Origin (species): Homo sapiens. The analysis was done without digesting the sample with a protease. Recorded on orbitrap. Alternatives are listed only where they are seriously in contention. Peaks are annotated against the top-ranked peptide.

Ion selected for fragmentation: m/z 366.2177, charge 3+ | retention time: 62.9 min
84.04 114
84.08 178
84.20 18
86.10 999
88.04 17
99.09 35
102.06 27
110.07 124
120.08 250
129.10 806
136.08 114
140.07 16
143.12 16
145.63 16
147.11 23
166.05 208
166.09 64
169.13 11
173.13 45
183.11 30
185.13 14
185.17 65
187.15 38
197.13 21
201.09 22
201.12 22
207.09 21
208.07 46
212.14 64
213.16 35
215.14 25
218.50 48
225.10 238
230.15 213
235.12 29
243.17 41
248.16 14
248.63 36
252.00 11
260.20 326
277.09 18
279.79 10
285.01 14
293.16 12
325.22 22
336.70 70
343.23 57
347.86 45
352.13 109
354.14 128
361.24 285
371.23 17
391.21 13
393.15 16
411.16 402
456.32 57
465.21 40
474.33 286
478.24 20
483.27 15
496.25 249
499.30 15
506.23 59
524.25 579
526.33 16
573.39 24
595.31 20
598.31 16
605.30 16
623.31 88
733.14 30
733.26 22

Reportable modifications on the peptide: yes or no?
No, nothing to report.

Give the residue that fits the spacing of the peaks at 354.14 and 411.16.
A difference of 57.02 is observed; it matches glycine (G), residue mass 57.02.

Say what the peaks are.
84.04: Imm-E-H2O; 84.08: Imm-K-NH3; 86.10: Imm-L/I; 102.06: Imm-E; 110.07: Imm-H; 185.17: internal-LV-CO; 187.15: internal-LT-CO; 197.13: internal-LT-H2O; 207.09: b2-H2O; 212.14: internal-TK-H2O; 213.16: internal-LV; 215.14: internal-LT; 225.10: b2; 230.15: internal-TK; 243.17: y2-NH3; 260.20: y2; 343.23: y3-H2O; 354.14: b3; 361.24: y3; 393.15: b4-H2O; 411.16: b4; 456.32: y4-H2O; 474.33: y4; 483.27: b9^2; 496.25: a5; 506.23: b5-H2O; 524.25: b5; 573.39: y5; 605.30: b6-H2O; 623.31: b6

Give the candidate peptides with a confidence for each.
{"SHEGLVLTKL": "99%"}

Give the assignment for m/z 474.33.
At m/z 474.33 the ion is y4, which denotes the last 4 residues (LTKL), charge 1+.

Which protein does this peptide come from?
Insulin-like growth factor-binding protein 3 receptor (TMEM219, Q86XT9), residues 183 to 192.

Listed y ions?
y2, y3, y4 and y5.

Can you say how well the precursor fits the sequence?
Theory gives m/z 366.2169; the error is then +2.2 ppm.